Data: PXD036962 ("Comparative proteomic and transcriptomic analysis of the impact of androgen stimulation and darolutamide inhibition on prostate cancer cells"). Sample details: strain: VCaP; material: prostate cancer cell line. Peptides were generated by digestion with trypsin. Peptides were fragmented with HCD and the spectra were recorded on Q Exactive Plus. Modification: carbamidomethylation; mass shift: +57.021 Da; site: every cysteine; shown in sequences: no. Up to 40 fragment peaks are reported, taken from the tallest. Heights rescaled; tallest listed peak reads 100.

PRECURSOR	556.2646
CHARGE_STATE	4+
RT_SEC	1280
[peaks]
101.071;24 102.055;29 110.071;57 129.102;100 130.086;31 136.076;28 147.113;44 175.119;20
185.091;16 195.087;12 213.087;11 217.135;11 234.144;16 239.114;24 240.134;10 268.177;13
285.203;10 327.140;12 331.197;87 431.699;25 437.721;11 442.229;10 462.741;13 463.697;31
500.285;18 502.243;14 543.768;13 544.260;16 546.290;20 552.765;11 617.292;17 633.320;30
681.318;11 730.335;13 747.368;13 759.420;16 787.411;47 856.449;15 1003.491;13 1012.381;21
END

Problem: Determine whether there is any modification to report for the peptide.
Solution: No, none.

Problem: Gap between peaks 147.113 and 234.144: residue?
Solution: The distance between the peaks is 87.031, which fits the residue mass of serine (S), 87.032.

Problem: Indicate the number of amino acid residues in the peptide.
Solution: The peptide has 19 residues.

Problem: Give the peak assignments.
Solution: 101.071 = imm(Q), 102.055 = imm(E), 129.102 = y1-18, 130.086 = y1-17, 147.113 = y1, 185.091 = int(PS), 234.144 = y2, 268.177 = b2-17, 285.203 = b2, 331.197 = y3, 437.721 = b7(2+), 442.229 = y4-17, 502.243 = b8(2+), 543.768 = b9-18(2+), 544.260 = b9-17(2+), 546.290 = y5, 552.765 = b9(2+), 617.292 = b10(2+), 633.320 = y6, 681.318 = b11(2+), 730.335 = y7-17, 747.368 = y7, 787.411 = b6, 1003.491 = b8

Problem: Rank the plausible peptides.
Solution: KRPFEESETEQNNSSQPSK
P(correct): 99%
Other candidates: none found

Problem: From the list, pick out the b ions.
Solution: b2, b6, b7, b8, b9, b10 and b11.

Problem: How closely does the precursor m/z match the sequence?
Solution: The mass error is +2.1 ppm, as the calculated m/z is 556.2635.

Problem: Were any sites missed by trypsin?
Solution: 1 missed, following K1.